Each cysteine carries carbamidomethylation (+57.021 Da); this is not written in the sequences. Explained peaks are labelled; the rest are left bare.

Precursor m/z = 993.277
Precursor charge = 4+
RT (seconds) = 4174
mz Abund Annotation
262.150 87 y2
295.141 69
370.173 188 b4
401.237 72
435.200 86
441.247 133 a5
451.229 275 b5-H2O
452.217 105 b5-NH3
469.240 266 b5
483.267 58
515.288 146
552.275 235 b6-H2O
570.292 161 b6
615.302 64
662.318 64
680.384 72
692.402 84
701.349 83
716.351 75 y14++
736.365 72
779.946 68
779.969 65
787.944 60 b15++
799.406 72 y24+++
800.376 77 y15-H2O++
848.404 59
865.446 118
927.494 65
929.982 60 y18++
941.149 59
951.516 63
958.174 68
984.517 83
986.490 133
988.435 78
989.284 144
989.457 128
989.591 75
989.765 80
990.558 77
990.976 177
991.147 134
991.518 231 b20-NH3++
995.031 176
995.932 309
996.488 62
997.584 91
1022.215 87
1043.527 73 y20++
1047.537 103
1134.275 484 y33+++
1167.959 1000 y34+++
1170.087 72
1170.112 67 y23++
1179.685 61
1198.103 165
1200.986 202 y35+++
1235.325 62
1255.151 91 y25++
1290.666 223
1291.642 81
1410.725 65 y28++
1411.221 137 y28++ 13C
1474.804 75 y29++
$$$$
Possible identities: {"GPNTVTPEILKPDVIGPGVNILAGWSDAIGPTGLDKDSR": "very likely, 90%"}
Formula: C176H285N47O57; Calculated monoisotopic mass: 3969.0847 Da; Backbone bonds with an ion: 12 of 38; Measured neutral mass: 3969.079 Da; Stretches of unproven order: G1-T4, P7-L10, P12-V14, P17-V19, N20-I21, L22-W25, S26-D37, S38-R39

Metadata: The sample derives from Arabidopsis thaliana. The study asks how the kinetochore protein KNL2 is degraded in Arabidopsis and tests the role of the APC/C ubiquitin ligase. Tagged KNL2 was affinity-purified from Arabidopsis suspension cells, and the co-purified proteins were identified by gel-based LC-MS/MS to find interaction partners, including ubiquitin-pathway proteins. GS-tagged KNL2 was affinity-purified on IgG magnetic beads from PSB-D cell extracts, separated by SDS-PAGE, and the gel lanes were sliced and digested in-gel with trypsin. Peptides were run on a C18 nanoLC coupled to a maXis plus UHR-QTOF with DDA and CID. Recorded for this sample: extract: IgG bead affinity purification, in-gel tryptic digest. Digestion of the proteins employed trypsin. Measurements were performed with maXis as the instrument.